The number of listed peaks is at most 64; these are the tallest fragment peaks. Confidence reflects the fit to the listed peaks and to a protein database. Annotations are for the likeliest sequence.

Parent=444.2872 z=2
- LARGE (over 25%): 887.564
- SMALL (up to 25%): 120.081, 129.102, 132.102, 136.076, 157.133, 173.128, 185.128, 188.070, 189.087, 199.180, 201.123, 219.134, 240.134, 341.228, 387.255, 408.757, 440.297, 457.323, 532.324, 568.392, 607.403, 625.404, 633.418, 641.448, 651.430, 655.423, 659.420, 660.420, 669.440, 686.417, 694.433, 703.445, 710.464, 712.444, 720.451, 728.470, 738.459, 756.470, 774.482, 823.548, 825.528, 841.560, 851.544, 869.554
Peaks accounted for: 132.102 -> y1, 157.133 -> a2, 185.128 -> b2, 201.123 -> y2-18, 219.134 -> y2, 341.228 -> b3, 568.392 -> b5, 641.448 -> a6, 651.430 -> b6-18, 669.440 -> b6, 686.417 -> y6-17, 703.445 -> y6, 738.459 -> b7-18, 756.470 -> b7, 774.482 -> y7, 887.564 -> prec
Suggested sequence: LARKVTSL, 0.80; else ALRVKTSL, 0.10
Another sequence also explains some of the peaks.
Measured neutral mass: 886.560 Da

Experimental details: The sample comes from Homo sapiens. Recorded for this sample: strain: C8166; material: T cell line cells; treatment: uninfected; extract: HLA class I-bound peptides (W6/32 immunoprecipitation). These are peptides measured without any protease digest. The instrument was Orbitrap Fusion Lumos.